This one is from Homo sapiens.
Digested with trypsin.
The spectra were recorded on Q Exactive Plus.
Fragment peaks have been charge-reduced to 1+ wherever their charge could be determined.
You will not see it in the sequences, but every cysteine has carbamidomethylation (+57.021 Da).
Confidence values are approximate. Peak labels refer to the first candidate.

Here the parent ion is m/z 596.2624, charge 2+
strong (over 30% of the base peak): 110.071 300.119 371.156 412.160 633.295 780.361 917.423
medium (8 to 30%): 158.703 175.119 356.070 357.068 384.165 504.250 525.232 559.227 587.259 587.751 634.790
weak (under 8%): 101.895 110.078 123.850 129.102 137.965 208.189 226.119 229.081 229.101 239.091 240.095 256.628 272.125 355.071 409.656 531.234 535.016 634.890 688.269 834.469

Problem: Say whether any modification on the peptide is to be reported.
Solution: Yes. What should be reported: cyclisation to pyroglutamate on the N-terminus.

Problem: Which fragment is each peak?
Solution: 175.119 y1 +R, 504.250 y4 +SNQ, 633.295 y5 +E, 780.361 y6 +F, 917.423 y7 +H, 412.160 b3 +[-17.0265]-QYH, 559.227 b4 +F, 688.269 b5 +E, 384.165 a3, 531.234 a4, 587.259 parent-H2O^2+, 587.751 parent-NH3^2+, 110.071 immonium H

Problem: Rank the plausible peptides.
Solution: [-17.0265]-QYHFESNQR
How sure: 0.99

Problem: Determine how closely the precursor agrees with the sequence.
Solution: By calculation the m/z is 596.2625, which means an error of -0.2 ppm.

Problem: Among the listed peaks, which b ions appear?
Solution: b3, b4 and b5.